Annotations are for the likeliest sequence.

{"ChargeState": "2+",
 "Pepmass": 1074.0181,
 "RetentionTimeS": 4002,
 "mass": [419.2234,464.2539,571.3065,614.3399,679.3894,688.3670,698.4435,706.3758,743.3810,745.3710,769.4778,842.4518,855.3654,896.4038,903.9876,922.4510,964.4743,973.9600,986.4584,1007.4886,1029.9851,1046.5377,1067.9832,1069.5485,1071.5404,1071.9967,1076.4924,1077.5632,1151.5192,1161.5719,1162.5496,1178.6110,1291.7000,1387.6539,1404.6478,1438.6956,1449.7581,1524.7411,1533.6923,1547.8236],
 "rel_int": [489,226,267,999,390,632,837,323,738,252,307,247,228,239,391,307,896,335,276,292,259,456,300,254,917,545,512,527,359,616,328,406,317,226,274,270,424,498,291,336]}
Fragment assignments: [(614.3399, "y5"), (743.3810, "y6 +E"), (842.4518, "y7 +V"), (1046.5377, "y9 +GF"), (1161.5719, "y10 +D"), (1524.7411, "y13 +SYI"), (973.9600, "y16++ +YMQ"), (986.4584, "b8"), (1404.6478, "b12"), (1533.6923, "b13 +E"), (855.3654, "b7-H2O")]
Top hit: TVYMQSYIDGFVEPVGWR
Posterior probability: 0.90
Molecular formula: C100H143N23O28S
Calculated monoisotopic mass: 2146.0194 Da
Mass error: +1.1 ppm
Bond coverage: 7 of 17

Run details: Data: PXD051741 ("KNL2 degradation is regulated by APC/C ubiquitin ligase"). The sample is from Arabidopsis thaliana. The sample: extract: IgG bead affinity purification, in-gel tryptic digest. Peptides were generated by digestion with trypsin. The spectra were recorded on maXis.